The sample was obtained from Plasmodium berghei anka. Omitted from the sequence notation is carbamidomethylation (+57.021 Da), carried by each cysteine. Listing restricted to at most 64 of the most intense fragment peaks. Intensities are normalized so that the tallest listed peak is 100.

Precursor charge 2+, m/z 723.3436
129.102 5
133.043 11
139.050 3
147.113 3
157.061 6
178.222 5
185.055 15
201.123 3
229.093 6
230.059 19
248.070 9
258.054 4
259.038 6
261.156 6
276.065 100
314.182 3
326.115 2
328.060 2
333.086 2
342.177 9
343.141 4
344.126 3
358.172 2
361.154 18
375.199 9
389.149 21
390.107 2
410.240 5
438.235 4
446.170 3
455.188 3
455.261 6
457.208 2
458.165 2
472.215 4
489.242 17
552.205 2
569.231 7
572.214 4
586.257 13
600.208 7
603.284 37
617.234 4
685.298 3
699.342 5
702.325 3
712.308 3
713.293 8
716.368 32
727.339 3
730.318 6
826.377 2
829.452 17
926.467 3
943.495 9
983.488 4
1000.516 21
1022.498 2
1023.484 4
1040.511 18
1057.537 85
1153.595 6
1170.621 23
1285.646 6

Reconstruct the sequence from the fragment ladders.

Precursor at m/z 723.3436 and 2+, hence neutral mass 1444.673 Da.

y series, C-terminal end first, starting from the mass of water plus a proton (19.018):
y1 147.113: +128.095 = K
y2 261.156: +114.043 = N
y3 375.199: +114.043 = N
y4 489.242: +114.043 = N
y5 603.284: +114.042 = N
y6 716.368: +113.084 = L/I
y7 829.452: +113.084 = L/I
y8 943.495: +114.043 = N
y9 1000.516: +57.021 = G
y10 1057.537: +57.021 = G
y11 1170.621: +113.084 = L/I
y12 1285.646: +115.025 = D
Remaining mass between the last y ion and MH+: 160.03 = C(+57.02)

b-ion series, N-terminus onward, starting at 1.007 (a proton):
b2 276.065: +275.058 = possibly C(+57.02) + D (order not shown)
b3 389.149: +113.084 = L/I
b4 446.170: +57.021 = G
b6 617.234: +171.064 = possibly G + N (order not shown)
b7 730.318: +113.084 = L/I

Record: peptide CDIGGNLLNNNNK, matched; mass 1444.673 Da, calculated. Telling L from I takes more than these masses.

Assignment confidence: 0.99
Fragment matches: y1-H2O (129.10) | a1 (133.04) | y1 (147.11) | internal NN (229.09) | a2 (248.07) | b2-H2O (258.05) | y2 (261.16) | b2 (276.07) | internal LNN (342.18) | internal NNN (343.14) | y3-NH3 (358.17) | a3 (361.15) | y3 (375.20) | b3 (389.15) | b4 (446.17) | internal NLLN (455.26) | y4-NH3 (472.22) | y4 (489.24) | y5-NH3 (586.26) | b6-NH3 (600.21) | y5 (603.28) | b6 (617.23) | y6-NH3 (699.34) | a7 (702.33) | b7-H2O (712.31) | b7-NH3 (713.29) | y6 (716.37) | b7 (730.32) | b8-NH3 (826.38) | y7 (829.45) | y8-NH3 (926.47) | y8 (943.50) | y9-NH3 (983.49) | y9 (1000.52) | y10-NH3 (1040.51) | y10 (1057.54) | y11-NH3 (1153.60) | y11 (1170.62) | y12 (1285.65)